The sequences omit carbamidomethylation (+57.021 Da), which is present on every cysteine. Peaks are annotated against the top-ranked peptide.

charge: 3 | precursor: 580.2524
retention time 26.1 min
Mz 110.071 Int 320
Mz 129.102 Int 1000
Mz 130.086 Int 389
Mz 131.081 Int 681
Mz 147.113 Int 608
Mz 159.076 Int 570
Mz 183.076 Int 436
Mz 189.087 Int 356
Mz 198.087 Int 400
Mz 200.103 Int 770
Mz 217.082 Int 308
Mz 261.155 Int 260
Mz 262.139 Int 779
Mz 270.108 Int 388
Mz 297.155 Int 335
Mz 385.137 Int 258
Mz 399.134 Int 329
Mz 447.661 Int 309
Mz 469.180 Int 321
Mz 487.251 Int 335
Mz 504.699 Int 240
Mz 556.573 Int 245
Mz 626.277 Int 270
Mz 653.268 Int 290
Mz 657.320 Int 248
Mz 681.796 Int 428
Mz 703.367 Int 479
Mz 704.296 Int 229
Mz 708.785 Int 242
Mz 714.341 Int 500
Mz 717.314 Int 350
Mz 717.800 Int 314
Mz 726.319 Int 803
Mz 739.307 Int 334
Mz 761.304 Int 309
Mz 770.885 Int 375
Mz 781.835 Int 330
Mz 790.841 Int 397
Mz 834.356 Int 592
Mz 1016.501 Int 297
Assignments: 129.102 y1-H2O | 130.086 y1-NH3 | 131.081 a2 | 147.113 y1 | 159.076 b2 | 189.087 y3^2 | 217.082 internal SE | 262.139 y2 | 270.108 b3-H2O | 487.251 y4-H2O | 556.573 y16^3 | 626.277 y12^2 | 681.796 b14^2 | 703.367 y6 | 717.314 y14-H2O^2 | 717.800 y14-NH3^2 | 726.319 y14^2 | 739.307 b15^2 | 781.835 y15-H2O^2 | 790.841 y15^2 | 834.356 y16^2
Sequence: ASEAEAAEPAAPTKDDK with a calcium ion in place of two protons (+37.947 Da); the site is not settled, 0.90
Protein match: Brain acid soluble protein 1 (BASP1, P80724)
Observed mass: 1737.735 Da

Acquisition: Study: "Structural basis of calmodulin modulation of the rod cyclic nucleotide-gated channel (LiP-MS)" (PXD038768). Organism(s): Bos taurus. The sample: material: rod outer segment membranes. The enzyme used for digestion was trypsin. Instrument used: Orbitrap Exploris 480. Fragmentation used: HCD.